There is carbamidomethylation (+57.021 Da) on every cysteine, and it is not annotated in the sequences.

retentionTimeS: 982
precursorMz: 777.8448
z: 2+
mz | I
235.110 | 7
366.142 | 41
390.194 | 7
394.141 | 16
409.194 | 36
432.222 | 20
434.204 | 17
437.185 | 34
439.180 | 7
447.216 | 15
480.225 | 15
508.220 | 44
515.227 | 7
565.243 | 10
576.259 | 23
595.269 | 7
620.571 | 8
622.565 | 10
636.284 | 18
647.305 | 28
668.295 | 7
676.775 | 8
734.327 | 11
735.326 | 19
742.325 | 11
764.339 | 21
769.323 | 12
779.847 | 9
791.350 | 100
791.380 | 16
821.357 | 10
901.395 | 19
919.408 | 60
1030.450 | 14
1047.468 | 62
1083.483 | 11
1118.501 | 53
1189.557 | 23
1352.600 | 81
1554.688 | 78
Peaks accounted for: 366.142 b3 | 390.194 y4 | 434.204 YAAQ internal | 437.185 b4 | 447.216 y5 | 480.225 a5 | 508.220 b5 | 515.227 y11-H2O++ | 576.259 y6 | 595.269 y13++ | 636.284 b6 | 647.305 y7 | 668.295 y14-NH3++ | 734.327 y8 | 742.325 y15++ | 764.339 b7 | 769.323 parent-NH3++ | 791.350 y9 | 821.357 b8 | 901.395 y10-H2O | 919.408 y10 | 1030.450 y11-NH3 | 1047.468 y11 | 1118.501 y12 | 1352.600 y14 | 1554.688 parent
ID: AMYAAQQGSAEGGDAK
Reliability: 0.99
Precursor mass error: -1.9 ppm | Explained intensity: 80% | From protein: Chaperone protein DnaK (dnaK, P20442) | Neutral mass: 1553.675 Da | Cleavage: one end was not made by the enzyme

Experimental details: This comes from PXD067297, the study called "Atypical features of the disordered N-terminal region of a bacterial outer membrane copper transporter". This one is from Caulobacter vibrioides NA1000. Recorded for this sample: strain: NA1000; medium: PYE. Proteolysis: trypsin. The mass spectrometer used for acquisition was timsTOF Pro.